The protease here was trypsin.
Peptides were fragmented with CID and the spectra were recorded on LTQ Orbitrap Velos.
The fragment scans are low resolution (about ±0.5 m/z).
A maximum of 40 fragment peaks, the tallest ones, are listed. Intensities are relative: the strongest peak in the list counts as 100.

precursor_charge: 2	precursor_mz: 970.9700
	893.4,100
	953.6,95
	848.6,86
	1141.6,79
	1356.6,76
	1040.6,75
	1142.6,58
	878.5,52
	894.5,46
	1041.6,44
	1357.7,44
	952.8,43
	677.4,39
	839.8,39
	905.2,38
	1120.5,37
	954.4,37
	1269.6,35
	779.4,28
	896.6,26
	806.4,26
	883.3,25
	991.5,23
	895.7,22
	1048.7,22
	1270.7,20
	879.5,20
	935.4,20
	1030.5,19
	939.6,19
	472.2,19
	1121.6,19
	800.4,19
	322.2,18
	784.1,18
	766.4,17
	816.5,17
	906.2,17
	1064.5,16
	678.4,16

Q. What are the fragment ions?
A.
y2	322.2
y5	677.4
y6	806.4
y7	893.4
y8	1040.6
y9	1141.6
y10	1269.6
y11	1356.6
b4	472.2
b7	800.4
b9-H2O	1030.5
y5 M+1	678.4
y7 M+1	894.5
y8 M+1	1041.6
y9 M+1	1142.6
y10 M+1	1270.7
y11 M+1	1357.7

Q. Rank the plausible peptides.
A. LNDELSQTFSENQIFR
Probability correct: 0.99

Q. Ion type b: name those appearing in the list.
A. b4 and b7.

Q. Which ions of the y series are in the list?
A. y2, y5, y6, y7, y8, y9, y10 and y11.

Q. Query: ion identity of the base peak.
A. m/z 893.4 = y7; the last 7 residues (SENQIFR), charge 1+.